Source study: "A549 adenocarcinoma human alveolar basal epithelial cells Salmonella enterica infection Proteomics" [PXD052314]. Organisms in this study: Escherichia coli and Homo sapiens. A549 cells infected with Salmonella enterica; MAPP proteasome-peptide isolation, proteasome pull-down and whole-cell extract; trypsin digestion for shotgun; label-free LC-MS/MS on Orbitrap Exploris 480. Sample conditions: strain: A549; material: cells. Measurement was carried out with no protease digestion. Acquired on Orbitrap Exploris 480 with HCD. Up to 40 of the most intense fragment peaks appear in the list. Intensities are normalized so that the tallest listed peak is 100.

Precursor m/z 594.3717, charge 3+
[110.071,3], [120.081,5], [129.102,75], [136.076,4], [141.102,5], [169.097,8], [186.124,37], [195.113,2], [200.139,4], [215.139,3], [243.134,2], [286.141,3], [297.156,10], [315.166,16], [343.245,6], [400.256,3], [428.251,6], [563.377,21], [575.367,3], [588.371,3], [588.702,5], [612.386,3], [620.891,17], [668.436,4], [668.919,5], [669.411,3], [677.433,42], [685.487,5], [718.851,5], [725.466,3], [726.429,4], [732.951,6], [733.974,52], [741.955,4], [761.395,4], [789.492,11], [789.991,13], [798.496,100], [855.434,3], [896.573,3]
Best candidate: GKEIIDLVLDRIRKL (confidence 0.90)
Mods: none | Monoisotopic mass: 1780.0935 Da | Error: -0.1 ppm | Backbone bonds with an ion: 7 of 14 | Measured neutral mass: 1780.093 Da | Order taken from the database: L7-D10, R11-L15
Fragment annotation: y5 (685.487), y5 2+ (343.245), y9 2+ (563.377), y10 2+ (620.891), y11 2+ (677.433), y12 2+ (733.974), y13 2+ (798.496), y14 3+ (575.367), b2 (186.124), b3 (315.166), b4 (428.251), y3-NH3 2+ (200.139), y7-NH3 (896.573), y11-NH3 2+ (668.919), y12-NH3 2+ (725.466), y13-H2O 2+ (789.492), y13-NH3 2+ (789.991), b2-NH3 (169.097), b3-H2O (297.156), a4 (400.256), precursor-H2O 3+ (588.371), precursor-NH3 3+ (588.702), int(EI-CO) (215.139), int(EI) (243.134)